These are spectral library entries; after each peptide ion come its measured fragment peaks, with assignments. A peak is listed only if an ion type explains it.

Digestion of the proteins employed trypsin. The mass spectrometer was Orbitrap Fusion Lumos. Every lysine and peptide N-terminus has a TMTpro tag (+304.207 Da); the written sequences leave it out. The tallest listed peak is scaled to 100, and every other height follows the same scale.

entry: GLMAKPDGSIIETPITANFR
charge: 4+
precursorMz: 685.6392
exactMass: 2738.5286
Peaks
    175.119 = 2 <y1>
    183.149 = 7 <int(PI-CO)>
    211.144 = 3 <int(PI)>
    213.086 = 4 <int(PD)>
    215.138 = 2 <int(IT)>
    243.134 = 3 <int(IE)>
    270.108 = 5 <int(PDG)>
    305.161 = 1 <y2-NH3>
    305.214 = 3 <tag ion>
    312.191 = 1 <int(TPI)>
    322.187 = 1 <y2>
    357.140 = 6 <int(PDGS)>
    362.235 = 2 <b1>
    409.729 = 9 <y7^2+>
    419.203 = 2 <y3-NH3>
    436.229 = 2 <y3>
    451.247 = 2 <y8-H2O^2+>
    460.253 = 2 <y8^2+>
    475.319 = 6 <b2>
    504.347 = 1 <int(AK)>
    507.266 = 7 <y4>
    555.353 = 100 <b5^2+>
    591.289 = 2 <y5-NH3>
    606.359 = 7 <b3>
    608.314 = 27 <y5>
    661.393 = 15 <b7^2+>
    677.398 = 5 <b4>
    689.903 = 7 <b8^2+>
    721.397 = 11 <y6>
    724.414 = 27 <b9-H2O^2+>
    733.419 = 48 <b9^2+>
    789.961 = 30 <b10^2+>
    801.425 = 2 <y7-NH3>
    818.450 = 53 <y7>
    846.503 = 8 <b11^2+>
    911.024 = 6 <b12^2+>
    919.497 = 13 <y8>
    953.039 = 1 <b13-NH3^2+>
    1030.530 = 5 <y9-H2O>
    1048.540 = 14 <y9>
    1109.699 = 1 <b5>
    1143.612 = 2 <y10-H2O>
    1161.624 = 7 <y10>
//
Assignment confidence: secure

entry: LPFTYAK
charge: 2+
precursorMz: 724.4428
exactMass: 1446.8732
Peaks
    217.133 = 2 <int(PF-CO)>
    245.128 = 4 <int(PF)>
    305.214 = 24 <tag ion>
    328.165 = 3 <int(PFT-H2O)>
    346.176 = 5 <int(PFT)>
    390.304 = 41 <a1>
    418.298 = 100 <b1>
    451.320 = 26 <y1>
    509.239 = 2 <int(PFTY)>
    515.350 = 2 <b2>
    522.357 = 21 <y2>
    580.277 = 1 <int(PFTYA)>
    634.425 = 2 <a3>
    662.419 = 8 <b3>
    685.420 = 17 <y3>
    715.440 = 2 <parent-H2O^2+>
    745.452 = 1 <b4-H2O>
    763.467 = 6 <b4>
    786.467 = 16 <y4>
    898.536 = 1 <a5>
    908.519 = 1 <b5-H2O>
    926.530 = 5 <b5>
    933.535 = 7 <y5>
    997.565 = 5 <b6>
    1012.577 = 3 <y6-H2O>
    1030.588 = 81 <y6>
//
Assignment confidence: secure

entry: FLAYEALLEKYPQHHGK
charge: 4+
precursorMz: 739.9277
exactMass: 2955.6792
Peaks
    305.214 = 23 <tag ion>
    323.203 = 11 <y3^2+>
    451.320 = 100 <y1>
    452.283 = 9 <b1>
    504.289 = 7 <y6^2+>
    508.342 = 26 <y2>
    565.365 = 7 <b2>
    636.402 = 17 <b3>
    645.401 = 19 <y3>
    817.124 = 6 <b15^3+>
    866.496 = 5 <y9^2+>
    894.032 = 8 <b10^2+>
    975.570 = 6 <b11^2+>
    999.546 = 13 <b6>
    1007.570 = 11 <y6>
    1112.631 = 5 <b7>
//
Assignment confidence: secure

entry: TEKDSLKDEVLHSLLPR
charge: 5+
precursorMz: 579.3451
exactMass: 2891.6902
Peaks
    110.071 = 38 <immonium H>
    211.144 = 4 <int(LP)>
    225.098 = 4 <int(HS)>
    245.077 = 4 <int(DE)>
    251.150 = 4 <int(LH)>
    255.145 = 16 <y2-NH3>
    272.171 = 13 <y2>
    305.214 = 9 <tag ion>
    352.714 = 17 <y6-H2O^2+>
    361.718 = 33 <y6^2+>
    385.254 = 12 <y3>
    418.261 = 6 <y7^2+>
    451.265 = 5 <int(LHSL)>
    484.308 = 6 <b3^2+>
    498.339 = 29 <y4>
    541.820 = 30 <b4^2+>
    562.353 = 19 <int(EK)>
    575.742 = 32 <parent-H2O^5+>
    575.943 = 26 <parent-NH3^5+>
    585.375 = 100 <y5>
    610.697 = 43 <b8^3+>
    653.712 = 85 <b9^3+>
    686.735 = 90 <b10^3+>
    704.419 = 7 <y6-H2O>
    722.429 = 57 <y6>
    724.430 = 65 <b11^3+>
    835.516 = 21 <y7>
    934.583 = 7 <y8>
    1063.625 = 5 <y9>
    1178.656 = 4 <y10>
//
Assignment confidence: secure